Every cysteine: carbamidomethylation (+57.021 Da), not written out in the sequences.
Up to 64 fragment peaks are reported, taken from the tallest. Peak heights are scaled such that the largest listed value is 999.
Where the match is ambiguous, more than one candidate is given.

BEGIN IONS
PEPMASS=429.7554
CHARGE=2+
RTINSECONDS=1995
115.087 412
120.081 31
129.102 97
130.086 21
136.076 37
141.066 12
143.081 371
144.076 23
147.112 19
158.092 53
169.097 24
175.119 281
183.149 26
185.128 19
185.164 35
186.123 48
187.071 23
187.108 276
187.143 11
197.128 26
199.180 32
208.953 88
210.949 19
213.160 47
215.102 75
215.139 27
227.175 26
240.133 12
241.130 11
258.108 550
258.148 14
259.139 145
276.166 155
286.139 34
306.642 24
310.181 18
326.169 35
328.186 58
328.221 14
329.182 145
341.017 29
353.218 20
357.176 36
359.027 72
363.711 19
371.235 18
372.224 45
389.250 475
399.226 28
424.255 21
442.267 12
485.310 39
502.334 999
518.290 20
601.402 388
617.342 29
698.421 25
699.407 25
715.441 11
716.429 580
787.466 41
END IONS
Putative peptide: AAN[Deamidated]VLITR, 0.99
Modifications: deamidation on N3
Chemical formula: C37H67N11O12
Calculated mass: 857.4971 Da
Mass error: -1.0 ppm
Explained intensity: 87%
Source protein: Cyclin-dependent kinase 9 (CDK9, P50750)
Protein's organism: Homo sapiens
Precursor neutral mass: 857.496 Da
Order not fixed by the main ion series: none
Fragment matches:
a2: 115.087
b2: 143.081
y1-NH3: 158.092
y1: 175.119
internal VL-CO: 185.164
internal AN[Deamidated]: 187.071
internal N[Deamidated]V-CO: 187.108
internal IT-CO: 187.143
internal IT-H2O: 197.128
internal LI-CO: 199.180
internal VL: 213.160
internal N[Deamidated]V: 215.102
internal IT: 215.139
internal LI: 227.175
b3: 258.108
y2-NH3: 259.139
y2: 276.166
internal AN[Deamidated]V: 286.139
internal N[Deamidated]VL: 328.186
internal LIT: 328.221
a4: 329.182
b4: 357.176
y3-NH3: 372.224
y3: 389.250
internal AN[Deamidated]VL: 399.226
y4-NH3: 485.310
y4: 502.334
y5: 601.402
y6-H2O: 698.421
y6-NH3: 699.407
y6: 716.429
y7: 787.466

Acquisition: The analysed material came from Homo sapiens. The sample was digested using trypsin. Precursors were fragmented using HCD.